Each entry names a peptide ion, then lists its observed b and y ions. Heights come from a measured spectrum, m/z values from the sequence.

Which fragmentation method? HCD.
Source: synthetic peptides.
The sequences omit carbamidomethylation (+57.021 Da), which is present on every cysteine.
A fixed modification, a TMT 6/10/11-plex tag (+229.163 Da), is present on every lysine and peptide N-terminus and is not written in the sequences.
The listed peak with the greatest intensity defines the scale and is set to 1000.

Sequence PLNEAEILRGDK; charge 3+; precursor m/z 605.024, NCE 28
> 376.2757 / 1000 <y1>
> 465.8003 / 667 <y6^2>
> 548.3242 / 1000 <y3>
> 565.8402 / 667 <y8^2>
> 683.3926 / 667 <b4>
> 687.3829 / 667 <y10^2>
> 719.3986 / 333 <b11^2>
> 883.4723 / 1000 <b6>

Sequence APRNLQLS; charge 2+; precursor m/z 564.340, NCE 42
> 106.0499 / 104 <y1>
> 219.1339 / 119 <y2>
> 301.2073 / 642 <b1>
> 334.7057 / 388 <b4^2>
> 391.2477 / 209 <b5^2>
> 398.2601 / 45 <b2>
> 455.2770 / 1000 <b6^2>
> 511.8191 / 179 <b7^2>
> 668.4041 / 45 <b4>
> 781.4882 / 75 <b5>
> 827.4734 / 463 <y7>
> 909.5468 / 209 <b6>

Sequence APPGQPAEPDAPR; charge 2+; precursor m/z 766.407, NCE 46
> 175.1190 / 420 <y1>
> 272.1717 / 200 <y2>
> 301.2073 / 420 <b1>
> 343.2088 / 1000 <y3>
> 398.2601 / 80 <b2>
> 458.2358 / 20 <y4>
> 552.3343 / 50 <b4>
> 555.2885 / 410 <y5>
> 680.3929 / 100 <b5>
> 684.3311 / 30 <y6>
> 755.3682 / 50 <y7>
> 852.4210 / 260 <y8>
> 980.4796 / 10 <y9>
> 1037.5011 / 80 <y10>
> 1134.5538 / 70 <y11>
> 1231.6066 / 50 <y12>

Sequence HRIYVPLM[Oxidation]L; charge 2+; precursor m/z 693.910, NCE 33
> 132.1019 / 30 <y1>
> 279.1373 / 440 <y2>
> 367.2291 / 50 <b1>
> 392.2214 / 40 <y3>
> 449.7767 / 420 <b5^2>
> 489.2741 / 430 <y4>
> 498.3030 / 640 <b6^2>
> 523.3303 / 70 <b2>
> 554.8451 / 1000 <b7^2>
> 588.3425 / 50 <y5>
> 628.3628 / 810 <b8^2>
> 799.4776 / 130 <b4>
> 898.5460 / 750 <b5>
> 1108.6829 / 210 <b7>

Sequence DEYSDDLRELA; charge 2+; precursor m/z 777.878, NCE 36
> 203.1390 / 30 <y2>
> 345.1971 / 220 <b1>
> 474.2397 / 200 <b2>
> 488.2827 / 40 <y4>
> 601.3668 / 1000 <y5>
> 612.2907 / 120 <b8^2>
> 637.3031 / 120 <b3>
> 676.8120 / 70 <b9^2>
> 716.3937 / 180 <y6>
> 724.3351 / 60 <b4>
> 733.3541 / 40 <b10^2>
> 831.4207 / 20 <y7>
> 839.3621 / 240 <b5>
> 918.4527 / 30 <y8>
> 954.3890 / 640 <b6>
> 1067.4730 / 50 <b7>
> 1081.5160 / 60 <y9>
> 1210.5586 / 80 <y10>

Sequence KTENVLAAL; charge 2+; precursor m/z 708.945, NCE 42
> 132.1019 / 40 <y1>
> 203.1390 / 50 <y2>
> 466.2843 / 1000 <b4^2>
> 515.8185 / 590 <b5^2>
> 572.3605 / 300 <b6^2>
> 587.4281 / 30 <b1>
> 607.8791 / 90 <b7^2>
> 817.5184 / 20 <b3>
> 931.5613 / 100 <b4>
> 1030.6298 / 30 <b5>

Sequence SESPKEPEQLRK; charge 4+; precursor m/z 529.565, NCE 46
> 266.6920 / 30 <y2^2>
> 317.2022 / 350 <b1>
> 323.2341 / 40 <y3^2>
> 376.2757 / 910 <y1>
> 387.2634 / 410 <y4^2>
> 446.2448 / 770 <b2>
> 451.7847 / 20 <y5^2>
> 494.2974 / 1000 <b5^2>
> 500.3111 / 980 <y6^2>
> 528.3276 / 80 <y9^3>
> 532.3768 / 40 <y2>
> 533.2769 / 890 <b3>
> 557.3382 / 80 <y10^3>
> 558.8187 / 910 <b6^2>
> 564.8323 / 80 <y7^2>
> 671.8664 / 410 <b8^2>
> 735.8957 / 130 <b9^2>
> 773.5195 / 70 <y4>
> 999.6149 / 420 <y6>
> 1128.6575 / 90 <y7>

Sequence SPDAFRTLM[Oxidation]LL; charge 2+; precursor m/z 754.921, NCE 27
> 245.1860 / 70 <y2>
> 317.2022 / 870 <b1>
> 392.2214 / 50 <y3>
> 452.2479 / 90 <b6^2>
> 502.7718 / 60 <b7^2>
> 529.2819 / 1000 <b3>
> 559.3138 / 70 <b8^2>
> 600.3190 / 70 <b4>
> 632.8315 / 180 <b9^2>
> 689.3735 / 300 <b10^2>
> 909.5226 / 30 <y7>
> 980.5598 / 470 <y8>
> 1192.6394 / 290 <y10>

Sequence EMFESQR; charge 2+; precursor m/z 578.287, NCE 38
> 175.1190 / 1000 <y1>
> 303.1775 / 80 <y2>
> 359.2128 / 710 <b1>
> 390.2096 / 630 <y3>
> 490.2533 / 760 <b2>
> 519.2521 / 80 <y4>
> 637.3217 / 770 <b3>
> 666.3206 / 180 <y5>
> 766.3643 / 1000 <b4>
> 797.3610 / 490 <y6>
> 853.3963 / 380 <b5>

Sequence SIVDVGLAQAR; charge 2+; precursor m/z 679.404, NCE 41
> 175.1190 / 550 <y1>
> 246.1561 / 130 <y2>
> 317.2022 / 630 <b1>
> 374.2146 / 70 <y3>
> 430.2863 / 380 <b2>
> 445.2518 / 70 <y4>
> 529.3547 / 200 <b3>
> 558.3358 / 40 <y5>
> 615.3573 / 160 <y6>
> 644.3817 / 900 <b4>
> 714.4257 / 1000 <y7>
> 743.4501 / 170 <b5>
> 800.4716 / 740 <b6>
> 829.4526 / 130 <y8>
> 913.5556 / 180 <b7>
> 928.5211 / 140 <y9>
> 984.5927 / 90 <b8>
> 1041.6051 / 80 <y10>

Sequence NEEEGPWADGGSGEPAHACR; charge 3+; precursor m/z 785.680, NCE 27
> 175.1190 / 80 <y1>
> 272.1265 / 170 <y4^2>
> 335.1496 / 110 <y2>
> 344.2131 / 20 <b1>
> 356.1714 / 640 <y6^2>
> 406.1867 / 250 <y3>
> 420.6927 / 20 <y7^2>
> 449.2034 / 120 <y8^2>
> 473.2557 / 70 <b2>
> 492.7194 / 120 <y9^2>
> 521.2302 / 130 <y10^2>
> 543.2456 / 170 <y4>
> 549.7409 / 450 <y11^2>
> 602.2983 / 140 <b3>
> 607.2544 / 220 <y12^2>
> 614.2827 / 70 <y5>
> 642.7729 / 200 <y13^2>
> 711.3355 / 1000 <y6>
> 731.3409 / 350 <b4>
> 784.3390 / 100 <y15^2>
> 788.3624 / 830 <b5>
> 812.8497 / 80 <y16^2>
> 840.3781 / 90 <y7>
> 877.3710 / 20 <y17^2>
> 885.4152 / 40 <b6>
> 897.3995 / 300 <y8>
> 975.4268 / 100 <b17^2>
> 984.4316 / 140 <y9>
> 1010.9454 / 30 <b18^2>
> 1041.4530 / 150 <y10>
> 1071.4945 / 250 <b7>
> 1090.9607 / 30 <b19^2>
> 1098.4745 / 260 <y11>
> 1142.5316 / 180 <b8>
> 1213.5015 / 330 <y12>
> 1257.5585 / 180 <b9>
> 1284.5386 / 130 <y13>
> 1314.5800 / 40 <b10>
> 1371.6014 / 30 <b11>
> 1644.6975 / 50 <b14>

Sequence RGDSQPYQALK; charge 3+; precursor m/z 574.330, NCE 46
> 193.6393 / 40 <b1^2>
> 222.1500 / 60 <b2^2>
> 279.6635 / 960 <b3^2>
> 323.1795 / 180 <b4^2>
> 376.2757 / 1000 <y1>
> 386.2713 / 130 <b1>
> 387.2088 / 730 <b5^2>
> 426.2631 / 50 <y5^2>
> 435.7352 / 330 <b6^2>
> 443.2928 / 60 <b2>
> 489.3598 / 510 <y2>
> 517.2668 / 130 <b7^2>
> 558.3197 / 350 <b3>
> 560.3969 / 530 <y3>
> 581.2961 / 60 <b8^2>
> 645.3517 / 350 <b4>
> 688.4555 / 170 <y4>
> 773.4103 / 440 <b5>
> 851.5188 / 70 <y5>
> 948.5716 / 40 <y6>
> 1033.5264 / 40 <b7>
> 1161.5850 / 30 <b8>